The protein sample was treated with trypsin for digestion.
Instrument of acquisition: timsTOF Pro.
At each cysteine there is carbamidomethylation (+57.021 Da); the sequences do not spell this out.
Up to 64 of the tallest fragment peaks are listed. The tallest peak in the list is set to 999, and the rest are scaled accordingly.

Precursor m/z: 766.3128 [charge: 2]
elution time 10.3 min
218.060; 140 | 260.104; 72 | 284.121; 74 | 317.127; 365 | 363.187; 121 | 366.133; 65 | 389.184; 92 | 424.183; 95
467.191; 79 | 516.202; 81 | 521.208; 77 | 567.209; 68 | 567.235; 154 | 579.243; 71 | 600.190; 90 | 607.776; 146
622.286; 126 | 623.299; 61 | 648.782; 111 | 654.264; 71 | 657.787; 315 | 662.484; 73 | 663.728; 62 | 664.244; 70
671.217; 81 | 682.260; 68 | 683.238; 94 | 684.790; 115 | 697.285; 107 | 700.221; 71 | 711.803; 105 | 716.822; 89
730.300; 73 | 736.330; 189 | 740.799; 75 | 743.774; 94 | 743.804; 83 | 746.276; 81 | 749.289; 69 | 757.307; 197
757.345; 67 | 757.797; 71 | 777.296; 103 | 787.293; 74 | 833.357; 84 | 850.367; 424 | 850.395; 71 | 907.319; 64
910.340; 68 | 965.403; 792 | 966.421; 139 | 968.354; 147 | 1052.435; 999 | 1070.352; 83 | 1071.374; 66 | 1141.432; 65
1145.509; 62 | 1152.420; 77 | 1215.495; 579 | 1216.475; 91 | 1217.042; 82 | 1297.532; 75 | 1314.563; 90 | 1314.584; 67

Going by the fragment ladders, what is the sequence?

Taking the precursor at m/z 766.3128 with its charge of 2+, we get a neutral mass of 1530.611 Da.

y series from the C-terminal end, starting value H2O + H+ (19.018):
y? 363.187: +344.169 = a gap (residues unknown)
y? 622.286: +259.099 = a gap that fits C(+57.02) + V, or M + Q (order open)
y? 736.330: +114.044 = N
y? 850.367: +114.037 = N
y? 965.403: +115.036 = D
y? 1052.435: +87.032 = S
y? 1215.495: +163.060 = Y
y? 1314.563: +99.068 = V
From: last y ion; to: whole peptide (MH+); difference: 217.06 = a gap that fits C(+57.02) + G (order open)

Beginning at a proton (1.007), read the b ions from the N-terminus:
b2 218.060: +217.053 = a gap that fits C(+57.02) + G (order open)
b3 317.127: +99.067 = V
b? 682.260: +365.133 = a gap (residues unknown)
b? 910.340: +228.080 = a gap that fits M + P, or N + N (order open)
b? 1070.352: +160.012 = C(+57.02)

The complement of y 363.187 lies 99.09 from b 1070.352: V

What the steps support is [217.053]VYSDNNCV[344.169]; they leave the rest open.

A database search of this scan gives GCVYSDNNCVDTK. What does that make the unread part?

GC[Carbamidomethyl] weighs 217.052, for the gap of 217.053.
DTK weighs 344.170, for the gap of 344.169.
Calculated mass 1530.608 Da; observed 1530.611 Da.

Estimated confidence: 0.99
Interpreted peaks: {"y3 +DTK": 363.187, "y5 +CV": 622.286, "y6 +N": 736.330, "y7 +N": 850.367, "y8 +D": 965.403, "y9 +S": 1052.435, "y10 +Y": 1215.495, "y11 +V": 1314.563, "y11++": 657.787, "b2 +GC": 218.060, "b3 +V": 317.127, "b6 +YSD": 682.260, "b8 +NN": 910.340, "b9 +C": 1070.352, "y7-NH3": 833.357, "y11-NH3": 1297.532, "y11-H2O++": 648.782, "b6-H2O": 664.244, "b10-NH3": 1152.420, "parent-H2O++": 757.307, "parent-NH3++": 757.797, "internal CV": 260.104}